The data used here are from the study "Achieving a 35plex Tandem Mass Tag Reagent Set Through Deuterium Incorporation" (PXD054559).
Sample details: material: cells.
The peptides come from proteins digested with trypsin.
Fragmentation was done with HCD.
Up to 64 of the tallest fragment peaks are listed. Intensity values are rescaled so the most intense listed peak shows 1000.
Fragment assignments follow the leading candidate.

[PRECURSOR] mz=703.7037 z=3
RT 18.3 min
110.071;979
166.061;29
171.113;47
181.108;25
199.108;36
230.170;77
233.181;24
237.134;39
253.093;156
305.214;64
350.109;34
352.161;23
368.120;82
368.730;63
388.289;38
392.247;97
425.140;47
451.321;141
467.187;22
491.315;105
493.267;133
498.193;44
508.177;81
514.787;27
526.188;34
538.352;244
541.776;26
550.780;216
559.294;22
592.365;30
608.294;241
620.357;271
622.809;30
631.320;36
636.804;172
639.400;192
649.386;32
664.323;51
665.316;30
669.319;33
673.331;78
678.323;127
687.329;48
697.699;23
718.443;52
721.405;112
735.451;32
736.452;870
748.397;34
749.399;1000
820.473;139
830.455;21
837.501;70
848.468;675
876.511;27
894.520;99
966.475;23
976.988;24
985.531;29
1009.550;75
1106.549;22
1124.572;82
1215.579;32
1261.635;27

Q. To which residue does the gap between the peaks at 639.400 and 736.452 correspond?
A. The gap comes to 97.052. The residue that fits is proline (P), residue mass 97.053.

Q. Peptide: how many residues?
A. Peptide length = 14 residues.

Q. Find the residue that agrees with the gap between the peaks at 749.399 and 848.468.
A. The interval measures 99.069 and matches valine (V), residue mass 99.068.

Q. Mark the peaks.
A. 749.40 (b4), 110.07 (imm. H), 736.45 (y4), 848.47 (b5), 620.36 (b3), 538.35 (y2), 608.29 (b8²⁺), 550.78 (b7²⁺), 639.40 (y3), 636.80 (b9²⁺), 253.09 (HD internal), 451.32 (y1), 820.47 (y5-NH3), 493.27 (b6²⁺), 678.32 (b10-H2O²⁺), 721.41 (a4), 491.32 (b2), 894.52 (y6), 392.25 (b1), 1124.57 (y8), 368.12 (HDD internal), 1009.55 (y7), 837.50 (y5), 305.21 (whole tag), 368.73 (y4²⁺), 718.44 (y4-H2O), 687.33 (b10²⁺), 171.11 (TP-CO internal), 425.14 (HDDG internal), 237.13 (VH internal), 631.32 (y9²⁺), 199.11 (TP internal), 1215.58 (b8), 622.81 (y9-NH3²⁺), 592.37 (a3), 985.53 (b6), 876.51 (y6-H2O), 1261.64 (y9), 541.78 (b7-H2O²⁺), 697.70 (p-H2O³⁺), 352.16 (VHD internal), 467.19 (VHDD internal), 830.46 (b5-H2O)

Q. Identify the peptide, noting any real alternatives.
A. {"[TMTpro]-SVEEVHDDGTPTSK[TMTpro]": "very high, 99%"}